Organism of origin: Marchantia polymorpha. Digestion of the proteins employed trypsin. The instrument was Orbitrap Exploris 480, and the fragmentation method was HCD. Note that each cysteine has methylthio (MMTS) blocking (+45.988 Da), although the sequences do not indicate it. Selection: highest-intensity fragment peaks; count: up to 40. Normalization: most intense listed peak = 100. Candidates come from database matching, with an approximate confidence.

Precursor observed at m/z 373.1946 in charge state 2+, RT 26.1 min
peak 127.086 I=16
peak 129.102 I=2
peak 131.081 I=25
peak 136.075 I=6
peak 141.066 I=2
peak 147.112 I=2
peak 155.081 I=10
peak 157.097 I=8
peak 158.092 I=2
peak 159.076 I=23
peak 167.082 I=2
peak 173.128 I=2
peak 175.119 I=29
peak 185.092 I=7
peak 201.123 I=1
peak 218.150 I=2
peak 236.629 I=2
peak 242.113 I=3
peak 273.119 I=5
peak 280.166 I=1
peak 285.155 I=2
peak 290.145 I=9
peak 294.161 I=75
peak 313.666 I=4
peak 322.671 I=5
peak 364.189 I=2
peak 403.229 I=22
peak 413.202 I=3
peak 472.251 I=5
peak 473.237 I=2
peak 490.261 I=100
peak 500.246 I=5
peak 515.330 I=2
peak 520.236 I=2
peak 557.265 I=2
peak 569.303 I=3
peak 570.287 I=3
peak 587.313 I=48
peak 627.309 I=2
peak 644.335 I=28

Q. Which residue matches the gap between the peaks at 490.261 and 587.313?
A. They sit 97.052 apart, and that matches proline (P) (residue mass 97.053).

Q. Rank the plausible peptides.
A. TGPSLDR
P(correct): 0.99
Close rivals: none found

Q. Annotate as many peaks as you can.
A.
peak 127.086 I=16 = int(GP-CO)
peak 129.102 I=2 = unknown
peak 131.081 I=25 = a2+
peak 136.075 I=6 = unknown
peak 141.066 I=2 = b2-H2O+
peak 147.112 I=2 = unknown
peak 155.081 I=10 = int(GP)
peak 157.097 I=8 = int(PS-CO)
peak 158.092 I=2 = y1-NH3+
peak 159.076 I=23 = b2+
peak 167.082 I=2 = int(PS-H2O)
peak 173.128 I=2 = int(SL-CO)
peak 175.119 I=29 = y1+
peak 185.092 I=7 = int(PS)
peak 201.123 I=1 = int(SL)
peak 218.150 I=2 = unknown
peak 236.629 I=2 = y4-H2O++
peak 242.113 I=3 = int(GPS)
peak 273.119 I=5 = y2-NH3+
peak 280.166 I=1 = unknown
peak 285.155 I=2 = y5-H2O++
peak 290.145 I=9 = y2+
peak 294.161 I=75 = y5++
peak 313.666 I=4 = y6-H2O++
peak 322.671 I=5 = y6++
peak 364.189 I=2 = precursor-H2O++
peak 403.229 I=22 = y3+
peak 413.202 I=3 = int(PSLD)
peak 472.251 I=5 = y4-H2O+
peak 473.237 I=2 = y4-NH3+
peak 490.261 I=100 = y4+
peak 500.246 I=5 = unknown
peak 515.330 I=2 = unknown
peak 520.236 I=2 = unknown
peak 557.265 I=2 = unknown
peak 569.303 I=3 = y5-H2O+
peak 570.287 I=3 = y5-NH3+
peak 587.313 I=48 = y5+
peak 627.309 I=2 = y6-NH3+
peak 644.335 I=28 = y6+

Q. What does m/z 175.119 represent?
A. The signal at m/z 175.119 is annotated y1+: the last residue (R), charge 1+.

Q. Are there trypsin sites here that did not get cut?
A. None were missed.

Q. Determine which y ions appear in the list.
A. y1, y2, y3, y4, y5 and y6.